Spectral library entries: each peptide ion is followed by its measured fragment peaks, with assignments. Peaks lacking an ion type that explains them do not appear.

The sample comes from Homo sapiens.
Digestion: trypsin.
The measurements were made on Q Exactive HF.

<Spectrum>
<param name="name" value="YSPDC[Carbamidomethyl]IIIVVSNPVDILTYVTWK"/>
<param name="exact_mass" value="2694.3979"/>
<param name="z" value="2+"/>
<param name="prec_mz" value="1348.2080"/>
<masses>147.113 312.156 333.192 373.117 387.206 425.241 434.239 460.149 486.202 533.309 538.323 599.284 623.206 639.369 696.374 708.299 712.367 718.280 736.295 797.418 821.385 831.372 849.381 910.502 962.465 1023.582 1061.525 1138.603 1334.736 1448.759 1535.816 1634.889 1733.949 1847.023</masses>
<heights>105 270 254 888 170 176 485 147 999 294 122 871 133 106 253 196 409 179 429 410 133 204 424 357 218 216 188 164 610 157 445 447 244 168</heights>
<ann>"y_1" "int. PVD" "y_2" "int. PDC[Carbamidomethyl]" "int. C[Carbamidomethyl]II" "int. PVDI" "y_3" "int. SPDC[Carbamidomethyl]" "int. PDC[Carbamidomethyl]I" "y_4" "int. PVDIL" "int. PDC[Carbamidomethyl]II" "b_5" "int. PVDILT" "y_5" "a_6" "int. PDC[Carbamidomethyl]III" "b_6-18" "b_6" "y_6" "a_7" "b_7-18" "b_7" "y_7" "b_8" "y_8" "b_9" "y_9" "y_11" "y_12" "y_13" "y_14" "y_15" "y_16"</ann>
</Spectrum>
Certainty: high

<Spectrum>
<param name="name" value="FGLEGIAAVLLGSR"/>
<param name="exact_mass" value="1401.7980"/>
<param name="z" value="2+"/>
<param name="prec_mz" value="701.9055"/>
<masses>120.081 205.097 300.156 319.175 545.339 715.444 786.481 899.564 956.586 1085.625</masses>
<heights>276 247 124 63 127 300 999 80 748 333</heights>
<ann>"imm(F)" "b_2" "int. GLE" "y_3" "y_5" "y_7" "y_8" "y_9" "y_10" "y_11"</ann>
</Spectrum>
Certainty: high

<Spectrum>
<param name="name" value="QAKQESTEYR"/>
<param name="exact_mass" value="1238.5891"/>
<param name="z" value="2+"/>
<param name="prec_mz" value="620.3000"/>
<masses>101.072 112.087 129.113 136.076 158.093 172.109 175.119 182.093 200.103 200.138 258.110 310.187 311.172 321.156 328.195 338.182 439.232 467.226 512.244 520.757 568.272 611.297 655.307 766.342 784.348 884.410 894.399 895.382 912.407 1040.500 1111.535</masses>
<heights>64 33 44 39 55 186 258 512 40 59 32 64 45 76 120 773 191 41 33 273 158 999 526 75 864 56 65 320 802 505 51</heights>
<ann>"a_1" "imm(R-17)" "imm(R)" "imm(Y)" "y_1-17" "a_2" "y_1" "b_2-18" "b_2" "int. AK" "int. QE" "b_3-18" "b_3-17" "y_2-17" "b_3" "y_2" "b_4-17" "y_3" "y_8-17(2+)" "y_8(2+)" "y_4" "parent-18(2+)" "y_5" "y_6-18" "y_6" "b_8-18" "y_7-18" "y_7-17" "y_7" "y_8" "y_9"</ann>
</Spectrum>
Certainty: high

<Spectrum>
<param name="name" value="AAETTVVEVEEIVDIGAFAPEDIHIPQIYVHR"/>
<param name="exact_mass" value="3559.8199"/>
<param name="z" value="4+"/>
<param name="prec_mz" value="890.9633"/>
<masses>110.072 115.087 120.081 143.082 175.119 201.123 229.117 242.150 276.134 286.141 312.181 328.185 342.129 358.161 456.210 555.278 573.288 574.303 592.275 654.347 672.352 705.355 783.380 801.393 808.937 844.449 882.465 900.465 912.505 917.977 953.494 982.016 982.519 1025.574 1029.498 1096.065 1158.546 1162.656 1390.762 1616.839</masses>
<heights>28 53 213 66 59 141 102 33 44 41 38 44 118 44 63 163 54 63 155 66 38 150 33 61 327 169 68 47 999 117 102 210 312 166 39 45 51 201 40 63</heights>
<ann>"imm(H)" "a_2" "imm(F)" "b_2" "y_1" "int. TV" "int. VE" "int. QI" "int. GAF" "int. DIG" "y_2" "int. VVE" "int. PED" "int. EVE" "b_5-18" "b_6-18" "b_6" "y_4" "int. PEDIH" "b_7-18" "b_7" "int. PEDIHI" "b_8-18" "b_8" "y_13(2+)" "y_14(2+)" "b_9-18" "b_9" "y_7" "y_15(2+)" "y_16(2+)" "y_17(2+)" "y_17(2+)+i" "y_8" "b_10" "y_19(2+)" "b_11" "y_9" "y_11" "y_13"</ann>
</Spectrum>
Certainty: high

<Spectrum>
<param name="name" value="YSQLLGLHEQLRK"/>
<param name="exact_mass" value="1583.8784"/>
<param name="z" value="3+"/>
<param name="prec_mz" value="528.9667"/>
<masses>101.071 110.072 129.102 130.087 136.076 147.113 223.108 303.214 329.182 405.733 490.782 544.359 547.329 603.869 659.380 673.398 711.410 810.454 980.552 1093.644</masses>
<heights>115 215 179 40 999 66 251 37 37 201 191 44 235 167 57 138 63 147 170 65</heights>
<ann>"imm(Q)" "imm(H)" "y_1-18" "y_1-17" "imm(Y)" "y_1" "a_2" "y_2" "int. SQL" "y_6(2+)" "y_8(2+)" "y_4" "y_9(2+)" "y_10(2+)" "y_11-17(2+)" "y_5" "y_12(2+)" "y_6" "y_8" "y_9"</ann>
</Spectrum>
Certainty: high

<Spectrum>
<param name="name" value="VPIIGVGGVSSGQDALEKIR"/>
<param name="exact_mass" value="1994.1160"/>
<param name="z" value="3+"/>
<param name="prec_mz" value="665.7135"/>
<masses>102.055 169.134 175.119 183.150 197.128 211.144 271.140 310.212 381.250 416.297 480.315 545.344 558.798 602.318 658.423 680.367 693.429 708.877 729.460 786.915 843.458 844.488 1029.562 1203.653 1416.736</masses>
<heights>104 417 453 836 999 660 137 416 157 219 145 158 95 190 137 100 132 589 234 569 327 557 500 700 149</heights>
<ann>"imm(E)" "a_2" "y_1" "int. PI-28" "b_2" "int. PI" "int. GVGG" "b_3" "int. PIIG" "y_3" "b_5" "y_4" "y_10(2+)" "y_11(2+)" "y_5" "y_13(2+)" "b_8" "y_14(2+)" "y_6" "y_16(2+)" "y_17(2+)" "y_7" "y_9" "y_11" "y_14"</ann>
</Spectrum>
Certainty: high